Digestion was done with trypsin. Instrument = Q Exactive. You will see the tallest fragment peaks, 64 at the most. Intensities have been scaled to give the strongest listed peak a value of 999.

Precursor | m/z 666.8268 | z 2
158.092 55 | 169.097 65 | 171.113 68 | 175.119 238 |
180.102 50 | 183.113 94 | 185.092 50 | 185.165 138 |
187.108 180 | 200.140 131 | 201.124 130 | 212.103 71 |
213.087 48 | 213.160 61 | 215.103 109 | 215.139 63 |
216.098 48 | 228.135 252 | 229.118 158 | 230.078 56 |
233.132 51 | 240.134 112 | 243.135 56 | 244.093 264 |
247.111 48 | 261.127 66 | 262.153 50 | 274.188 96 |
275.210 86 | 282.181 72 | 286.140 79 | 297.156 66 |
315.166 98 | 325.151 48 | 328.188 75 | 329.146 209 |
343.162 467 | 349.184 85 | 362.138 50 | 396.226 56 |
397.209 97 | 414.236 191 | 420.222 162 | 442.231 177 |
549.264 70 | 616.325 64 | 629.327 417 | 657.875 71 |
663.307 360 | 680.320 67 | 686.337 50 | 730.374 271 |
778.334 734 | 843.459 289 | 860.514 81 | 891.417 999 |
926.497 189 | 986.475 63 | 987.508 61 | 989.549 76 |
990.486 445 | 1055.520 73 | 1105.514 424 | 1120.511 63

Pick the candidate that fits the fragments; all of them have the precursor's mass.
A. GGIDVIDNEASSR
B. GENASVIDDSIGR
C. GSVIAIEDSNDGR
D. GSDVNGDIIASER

Answer: A

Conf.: 99%
Fragment matches: y(8) = 891.417 | y(7) = 778.334 | b(4) = 343.162 | y(9) = 990.486 | y(10) = 1105.514 | y(6) = 663.307 | NE internal = 244.093 | b(3) = 228.135 | y(1) = 175.119 | a(5) = 414.236 | DV-CO internal = 187.108 | b(5) = 442.231 | y(4) = 420.222 | ID internal = 229.118 | VI-CO internal = 185.165 | a(3) = 200.140 | ID-CO internal = 201.124 | DV internal = 215.103 | a(4) = 315.166 | y(3) = 349.184 | GID internal = 286.140 | IDV internal = 328.188 | y(5) = 549.264 | GI internal = 171.113 | VI internal = 213.160 | DN internal = 230.078 | y(1)-NH3 = 158.092 | y(2) = 262.153 | b(4)-H2O = 325.151 | NE-CO internal = 216.098